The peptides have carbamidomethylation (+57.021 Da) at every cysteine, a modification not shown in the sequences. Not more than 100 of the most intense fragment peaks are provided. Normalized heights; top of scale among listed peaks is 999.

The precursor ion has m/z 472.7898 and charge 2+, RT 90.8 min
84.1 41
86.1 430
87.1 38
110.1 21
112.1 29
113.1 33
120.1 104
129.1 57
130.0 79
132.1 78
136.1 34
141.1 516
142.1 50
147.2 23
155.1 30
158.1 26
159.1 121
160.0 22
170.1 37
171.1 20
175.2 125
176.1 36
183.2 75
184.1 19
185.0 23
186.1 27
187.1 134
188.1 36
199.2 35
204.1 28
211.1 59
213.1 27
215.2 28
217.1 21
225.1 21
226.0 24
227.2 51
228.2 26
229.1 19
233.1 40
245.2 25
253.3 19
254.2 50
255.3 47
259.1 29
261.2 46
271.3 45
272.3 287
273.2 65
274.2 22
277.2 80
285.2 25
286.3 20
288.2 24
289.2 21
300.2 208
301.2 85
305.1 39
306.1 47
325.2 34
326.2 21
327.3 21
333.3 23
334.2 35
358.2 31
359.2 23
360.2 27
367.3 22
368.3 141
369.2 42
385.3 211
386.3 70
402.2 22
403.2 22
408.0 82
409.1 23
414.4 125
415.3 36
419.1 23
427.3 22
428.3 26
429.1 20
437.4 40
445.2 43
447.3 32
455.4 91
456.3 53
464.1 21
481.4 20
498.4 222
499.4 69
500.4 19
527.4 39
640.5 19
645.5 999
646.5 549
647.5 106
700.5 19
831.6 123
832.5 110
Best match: LWFLPLR
How sure: firm, 99%
Calculated mass: 943.5644 Da
Explained intensity: 45%
Backbone bonds with an ion: 6 of 6
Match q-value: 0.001
Protein: Lipase maturation factor 2 (TGME49_222410, A0A125YYE1)
Location: 552-558
Precursor neutral mass: 943.565 Da
Peak assignments: 175.2 y1, 288.2 y2, 385.3 y3, 498.4 y4, 645.5 y5, 831.6 y6, 300.2 b2, 447.3 b3, 271.3 y2-NH3, 367.3 y3-H2O, 368.3 y3-NH3, 481.4 y4-NH3, 272.3 a2, 120.1 imm. F, 159.1 imm. W, 369.2 y3-NH3 isotope, 386.3 y3 isotope, 499.4 y4 isotope, 646.5 y5 isotope

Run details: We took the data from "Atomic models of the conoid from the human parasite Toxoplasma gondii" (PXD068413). The origin of the sample is Toxoplasma gondii. The digestion used trypsin. Tandem mass spectra were obtained on Orbitrap Eclipse. Expect fragment mass errors of up to 0.5 m/z.